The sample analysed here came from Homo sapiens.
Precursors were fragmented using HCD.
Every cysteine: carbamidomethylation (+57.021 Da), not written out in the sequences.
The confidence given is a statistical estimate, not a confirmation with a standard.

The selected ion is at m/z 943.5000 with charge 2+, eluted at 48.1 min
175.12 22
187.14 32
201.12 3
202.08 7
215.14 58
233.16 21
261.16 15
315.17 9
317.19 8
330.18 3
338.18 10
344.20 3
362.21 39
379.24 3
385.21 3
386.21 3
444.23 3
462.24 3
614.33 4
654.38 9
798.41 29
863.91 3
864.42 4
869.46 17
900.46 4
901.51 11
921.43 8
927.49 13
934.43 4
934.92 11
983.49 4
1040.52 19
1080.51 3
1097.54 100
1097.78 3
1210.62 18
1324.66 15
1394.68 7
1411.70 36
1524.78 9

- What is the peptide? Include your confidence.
    TLFISNIGGNAPSYIYR	90%

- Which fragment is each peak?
  y1 at 175.12 | y2 at 338.18 | y4 at 614.33 | y6 at 798.41 | y7 at 869.46 | y8 at 983.49 | y9 at 1040.52 | y10 at 1097.54 | y11 at 1210.62 | y12 at 1324.66 | y13 at 1411.70 | y14 at 1524.78 | b2 at 215.14 | b3 at 362.21 | y10-17 at 1080.51 | y13-17 at 1394.68 | b3-18 at 344.20 | a2 at 187.14 | internal-IS at 201.12 | internal-SN at 202.08 | internal-LF-28 at 233.16 | internal-LF at 261.16 | internal-ISN at 315.17

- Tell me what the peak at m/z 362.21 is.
  The peak at m/z 362.21 belongs to b3, i.e. the first 3 residues (TLF), charge 1+.

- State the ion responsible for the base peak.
  m/z 1097.54 = y10; the last 10 residues (GGNAPSYIYR), charge 1+.

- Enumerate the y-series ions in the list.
  y1, y2, y4, y6, y7, y8, y9, y10, y11, y12, y13 and y14.